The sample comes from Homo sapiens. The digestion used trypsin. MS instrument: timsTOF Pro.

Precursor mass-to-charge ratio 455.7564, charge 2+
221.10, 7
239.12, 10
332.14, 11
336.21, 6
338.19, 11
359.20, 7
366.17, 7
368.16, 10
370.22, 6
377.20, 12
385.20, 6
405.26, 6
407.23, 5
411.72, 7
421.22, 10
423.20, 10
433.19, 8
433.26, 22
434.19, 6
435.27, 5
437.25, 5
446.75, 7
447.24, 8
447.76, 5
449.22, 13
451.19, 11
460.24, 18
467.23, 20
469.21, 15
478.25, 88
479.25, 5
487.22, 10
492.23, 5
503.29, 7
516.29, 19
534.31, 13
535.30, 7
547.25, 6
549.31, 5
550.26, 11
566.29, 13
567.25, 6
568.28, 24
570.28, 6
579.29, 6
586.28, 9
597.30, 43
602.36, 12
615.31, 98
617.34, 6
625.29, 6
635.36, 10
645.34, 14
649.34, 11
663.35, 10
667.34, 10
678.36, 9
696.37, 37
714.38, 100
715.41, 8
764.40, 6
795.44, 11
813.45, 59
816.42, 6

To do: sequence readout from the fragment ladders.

Neutral mass 909.498 Da (precursor m/z 455.7564, 2+).

y ions, from the C-terminus, starting at water plus a proton (19.018):
y 377.20: +358.18 = a gap (residues unknown)
y 478.25: +101.05 = T
y 615.31: +137.06 = H
y 714.38: +99.07 = V
y 813.45: +99.07 = V
Subtracting the last y ion from MH+: 97.06 = P

b ladder (N-terminus first), start = proton (1.007):
b 433.26: +432.25 = a gap (residues unknown)
b 534.31: +101.05 = T
b 663.35: +129.04 = E
b 764.40: +101.05 = T
Interval from the last b ion to the full peptide (MH+ less H2O): 128.09 = K

Matched peptide: PVVHTETK. Calculated mass: 909.492 Da.

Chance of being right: 99%
Peak annotations: 221.10 int HT-H2O | 239.12 int HT | 368.16 int HTE | 377.20 y3 | 405.26 a4 | 407.23 y7 2+ | 433.26 b4 | 437.25 int VVHT | 446.75 precursor-H2O 2+ | 447.24 precursor-NH3 2+ | 460.24 y4-H2O | 467.23 int VHTE | 469.21 int HTET | 478.25 y4 | 516.29 b5-H2O | 534.31 b5 | 597.30 y5-H2O | 615.31 y5 | 635.36 a6 | 645.34 b6-H2O | 663.35 b6 | 696.37 y6-H2O | 714.38 y6 | 764.40 b7 | 795.44 y7-H2O | 813.45 y7